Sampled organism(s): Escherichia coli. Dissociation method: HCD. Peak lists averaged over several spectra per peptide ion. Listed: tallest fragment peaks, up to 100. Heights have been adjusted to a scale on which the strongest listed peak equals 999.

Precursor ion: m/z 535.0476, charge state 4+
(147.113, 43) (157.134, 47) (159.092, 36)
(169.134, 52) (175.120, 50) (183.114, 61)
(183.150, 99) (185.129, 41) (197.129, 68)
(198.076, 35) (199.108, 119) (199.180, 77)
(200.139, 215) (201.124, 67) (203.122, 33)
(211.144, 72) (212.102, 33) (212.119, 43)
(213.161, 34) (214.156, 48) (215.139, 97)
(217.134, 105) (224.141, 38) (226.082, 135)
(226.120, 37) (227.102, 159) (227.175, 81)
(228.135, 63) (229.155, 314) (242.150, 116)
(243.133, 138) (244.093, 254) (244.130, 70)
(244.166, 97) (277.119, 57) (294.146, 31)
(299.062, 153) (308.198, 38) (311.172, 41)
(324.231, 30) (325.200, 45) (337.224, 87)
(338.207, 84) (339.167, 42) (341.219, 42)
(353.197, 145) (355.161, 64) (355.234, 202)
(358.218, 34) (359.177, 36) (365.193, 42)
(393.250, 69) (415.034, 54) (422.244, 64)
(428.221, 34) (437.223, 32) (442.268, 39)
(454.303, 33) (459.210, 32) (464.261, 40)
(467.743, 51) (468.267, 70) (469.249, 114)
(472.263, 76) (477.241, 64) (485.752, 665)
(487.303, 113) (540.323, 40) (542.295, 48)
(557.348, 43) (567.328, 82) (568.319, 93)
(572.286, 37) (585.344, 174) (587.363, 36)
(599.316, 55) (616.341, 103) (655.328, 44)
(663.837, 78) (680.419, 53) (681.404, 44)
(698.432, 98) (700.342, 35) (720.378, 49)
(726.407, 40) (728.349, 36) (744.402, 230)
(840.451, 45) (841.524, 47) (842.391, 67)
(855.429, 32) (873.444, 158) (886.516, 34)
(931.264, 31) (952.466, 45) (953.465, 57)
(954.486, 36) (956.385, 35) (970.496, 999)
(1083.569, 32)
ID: QLLMVLLENIPEQESRPK [0.99]
Mods: none
Formula: C94H161N25O29S
Calculated monoisotopic mass: 2136.1613 Da
Residues whose order the peaks leave open: Q1-L2, M4-V5, S15-R16
Assignments: 147.113 [y1]; 244.166 [y2]; 487.303 [y4]; 616.341 [y5]; 744.402 [y6]; 873.444 [y7]; 437.223 [y7(2+)]; 970.496 [y8]; 485.752 [y8(2+)]; 542.295 [y9(2+)]; 599.316 [y10(2+)]; 663.837 [y11(2+)]; 720.378 [y12(2+)]; 242.150 [b2]; 355.234 [b3]; 585.344 [b5]; 698.432 [b6]; 855.429 [y7-H2O]; 428.221 [y7-H2O(2+)]; 953.465 [y8-NH3]; 477.241 [y8-NH3(2+)]; 655.328 [y11-NH3(2+)]; 224.141 [b2-H2O]; 337.224 [b3-H2O]; 338.207 [b3-NH3]; 468.267 [b4-H2O]; 469.249 [b4-NH3]; 567.328 [b5-H2O]; 568.319 [b5-NH3]; 680.419 [b6-H2O]; 681.404 [b6-NH3]; 214.156 [a2]; 557.348 [a5]; 183.150 [internal IP-CO]; 199.108 [internal PE-CO]; 199.180 [internal LL-CO]; 200.139 [internal NI-CO]; 211.144 [internal IP]; 213.161 [internal VL]; 215.139 [internal LE-CO]; 226.082 [internal EN-H2O]; 227.102 [internal PE]; 227.175 [internal LL]; 228.135 [internal NI]; 243.133 [internal LE]; 244.093 [internal EN]; 355.161 [internal PEQ]; 358.218 [internal LLM]